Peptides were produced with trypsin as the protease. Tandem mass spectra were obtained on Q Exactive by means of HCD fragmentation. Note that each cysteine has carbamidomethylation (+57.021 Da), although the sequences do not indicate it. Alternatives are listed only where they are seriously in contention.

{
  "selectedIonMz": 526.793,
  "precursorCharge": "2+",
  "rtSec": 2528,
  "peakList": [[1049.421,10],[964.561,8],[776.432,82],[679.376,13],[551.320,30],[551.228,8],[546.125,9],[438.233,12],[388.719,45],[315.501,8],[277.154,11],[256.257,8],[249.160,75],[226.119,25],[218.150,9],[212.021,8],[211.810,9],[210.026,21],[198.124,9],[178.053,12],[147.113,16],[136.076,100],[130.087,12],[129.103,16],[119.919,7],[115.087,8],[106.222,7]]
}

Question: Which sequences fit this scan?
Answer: YLPQLGYAK (secure, 99%)

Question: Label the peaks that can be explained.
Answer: y1 at 147.113, y2 at 218.150, y4 at 438.233, y5 at 551.320, y6 at 679.376, y7 at 776.432, y7 2+ at 388.719, b2 at 277.154, y1-H2O at 129.103, y1-NH3 at 130.087, a2 at 249.160, PQ-CO internal at 198.124, PQ internal at 226.119, Imm-Y at 136.076